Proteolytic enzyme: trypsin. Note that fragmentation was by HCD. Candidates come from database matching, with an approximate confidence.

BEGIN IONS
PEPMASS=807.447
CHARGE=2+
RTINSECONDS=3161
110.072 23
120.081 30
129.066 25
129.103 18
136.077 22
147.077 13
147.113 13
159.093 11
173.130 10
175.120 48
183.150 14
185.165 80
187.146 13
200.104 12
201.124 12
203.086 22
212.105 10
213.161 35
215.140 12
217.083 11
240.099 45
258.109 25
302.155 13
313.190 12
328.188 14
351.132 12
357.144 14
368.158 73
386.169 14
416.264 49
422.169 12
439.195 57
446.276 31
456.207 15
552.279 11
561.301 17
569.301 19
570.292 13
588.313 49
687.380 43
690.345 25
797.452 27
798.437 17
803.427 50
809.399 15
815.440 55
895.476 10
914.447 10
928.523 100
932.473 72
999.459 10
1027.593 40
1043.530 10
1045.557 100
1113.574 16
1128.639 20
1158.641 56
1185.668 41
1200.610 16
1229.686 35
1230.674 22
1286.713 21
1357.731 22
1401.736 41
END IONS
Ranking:
- IVN[Deamidated]TGTVLQVGDGIAR, 0.99
Modifications: deamidation on N3; Chemical formula: C69H120N20O24; Explained intensity: 37%; Order taken from the database: I1-V2, G11-D12, G13-A15
Ion assignments:
928.52 → y9
185.17 → a2
815.44 → y8
416.26 → y4
588.31 → y6
175.12 → y1
687.38 → y7
1401.74 → y14
1185.67 → y12
1027.59 → y10
213.16 → b2
1286.71 → y13
1128.64 → y11
569.30 → b6-H2O
798.44 → precursor-H2O^2
328.19 → b3